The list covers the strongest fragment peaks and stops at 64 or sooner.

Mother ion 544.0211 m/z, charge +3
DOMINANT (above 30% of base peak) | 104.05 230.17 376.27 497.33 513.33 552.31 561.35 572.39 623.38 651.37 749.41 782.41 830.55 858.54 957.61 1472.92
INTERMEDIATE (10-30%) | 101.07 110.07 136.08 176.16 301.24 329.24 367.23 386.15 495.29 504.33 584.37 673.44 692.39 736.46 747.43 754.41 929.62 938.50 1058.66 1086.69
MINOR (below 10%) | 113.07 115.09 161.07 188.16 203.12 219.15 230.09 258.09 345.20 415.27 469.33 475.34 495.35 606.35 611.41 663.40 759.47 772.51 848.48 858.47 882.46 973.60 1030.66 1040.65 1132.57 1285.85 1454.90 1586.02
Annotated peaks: y1 +K(+229.16) = 376.27; y2 +V = 475.34; y3 +P = 572.39; y4 +T = 673.44; y5 +V = 772.51; y8 +K(+229.16)GV = 1285.85; b1 +(+229.16)-D = 345.20; b3 +K(+229.16)G = 759.47; b4 +V = 858.54; b5 +V = 957.61; b6 +T = 1058.66; b6-H2O = 1040.65; a4 = 830.55; a5 = 929.62; a6 = 1030.66; tag ion = 230.17
ID: (+229.16)-DK(+229.16)GVVTPVK(+229.16) [very high, 99%]
Chemical formula: C66[13C]12H135N14[15N]3O19
Intensity explained: 30%
Neutral mass: 1629.041 Da
Stretches of unproven order: K2-G3

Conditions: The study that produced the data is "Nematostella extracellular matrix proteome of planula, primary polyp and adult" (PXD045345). Biological source: Nematostella vectensis. The sample: material: decellularized mesoglea (extracellular matrix). Protease used: trypsin. Instrument: Q Exactive.